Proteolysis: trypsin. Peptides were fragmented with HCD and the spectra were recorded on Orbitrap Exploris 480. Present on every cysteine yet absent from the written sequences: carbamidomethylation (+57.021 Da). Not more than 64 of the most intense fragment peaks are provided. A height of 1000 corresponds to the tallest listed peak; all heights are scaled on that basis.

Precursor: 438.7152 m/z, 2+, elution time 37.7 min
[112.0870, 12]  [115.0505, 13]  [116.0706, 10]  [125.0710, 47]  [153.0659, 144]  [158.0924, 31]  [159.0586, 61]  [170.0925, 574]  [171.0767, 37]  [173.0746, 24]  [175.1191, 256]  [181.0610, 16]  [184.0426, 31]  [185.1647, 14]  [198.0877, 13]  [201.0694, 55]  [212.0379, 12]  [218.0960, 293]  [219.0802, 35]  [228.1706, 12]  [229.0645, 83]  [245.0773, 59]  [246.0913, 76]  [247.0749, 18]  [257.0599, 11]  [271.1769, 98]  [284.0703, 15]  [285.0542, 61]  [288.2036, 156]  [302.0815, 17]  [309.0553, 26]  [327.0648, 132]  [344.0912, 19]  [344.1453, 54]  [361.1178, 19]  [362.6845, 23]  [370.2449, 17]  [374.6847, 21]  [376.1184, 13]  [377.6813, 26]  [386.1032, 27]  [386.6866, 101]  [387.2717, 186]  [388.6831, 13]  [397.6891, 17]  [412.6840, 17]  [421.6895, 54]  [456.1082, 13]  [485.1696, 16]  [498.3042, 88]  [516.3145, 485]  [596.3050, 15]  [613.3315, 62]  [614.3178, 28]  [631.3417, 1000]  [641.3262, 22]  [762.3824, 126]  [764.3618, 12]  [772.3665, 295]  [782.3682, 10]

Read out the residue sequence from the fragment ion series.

With m/z 438.7152 and charge 2+, the precursor has a neutral mass of 875.416 Da.

The y ladder begins at 19.018 (water plus a proton) and is read from the C-terminus:
y1 175.1191: +156.1013 = R
y2 288.2036: +113.0845 = L/I
y3 387.2717: +99.0681 = V
y4 516.3145: +129.0428 = E
y5 631.3417: +115.0272 = D
y6 762.3824: +131.0407 = M
The gap from the last y ion to the whole peptide (MH+) is 114.04, which corresponds to N

b series from the N-terminal end, starting value H+ (1.007):
b2 246.0913: +245.0840 = a gap consistent with M + N
b3 361.1178: +115.0265 = D

It matches NMDEVLR, which is 875.417 Da by calculation. The ladders do not distinguish L from I.

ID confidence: 0.99
Matched peaks: y1 (175.1191), y2 (288.2036), y3 (387.2717), y4 (516.3145), y5 (631.3417), y6 (762.3824), b2 (246.0913), b3 (361.1178), y1-NH3 (158.0924), y2-NH3 (271.1769), y3-NH3 (370.2449), y4-H2O (498.3042), y5-H2O (613.3315), y5-NH3 (614.3178), b2-NH3 (229.0645), b3-NH3 (344.0912), a2 (218.0960), MD-CO internal (219.0802), DE internal (245.0773), MD internal (247.0749), DEV internal (344.1453), MDE internal (376.1184), immonium R-NH3 (112.0870)